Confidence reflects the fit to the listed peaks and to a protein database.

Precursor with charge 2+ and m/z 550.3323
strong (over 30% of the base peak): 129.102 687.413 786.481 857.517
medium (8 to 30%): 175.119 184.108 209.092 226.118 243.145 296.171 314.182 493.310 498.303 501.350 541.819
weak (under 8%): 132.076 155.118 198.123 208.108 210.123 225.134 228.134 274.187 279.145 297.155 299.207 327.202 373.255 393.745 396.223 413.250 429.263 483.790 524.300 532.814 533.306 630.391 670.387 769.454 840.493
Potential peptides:
1) NKAVGEKVVR (firm)
Mods: none
Elemental formula: C47H86N16O14
Calculated mass: 1098.6509 Da
Share of listed intensity explained: 78%
Bonds covered: 9 of 9
Precursor neutral mass: 1098.650 Da
Order taken from the database: none
Peak assignments:
175.119 y1
225.134 b2-H2O
226.118 b2-NH3
228.134 int AVG
243.145 b2
274.187 y2
296.171 b3-H2O
297.155 b3-NH3
299.207 int KAV
314.182 b3
373.255 y3
393.745 y7²⁺
396.223 b4-NH3
413.250 b4
429.263 y8²⁺
493.310 y9²⁺
501.350 y4
541.819 precursor-NH3²⁺
630.391 y5
670.387 y6-NH3
687.413 y6
769.454 y7-NH3
786.481 y7
840.493 y8-NH3
857.517 y8

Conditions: Organism of origin: Homo sapiens. Sample details: material: right atrium biopsy; clinical group: mitral valve regurgitation; fraction: 2. The digestion used trypsin. Tandem mass spectra were obtained on Q Exactive by means of HCD fragmentation.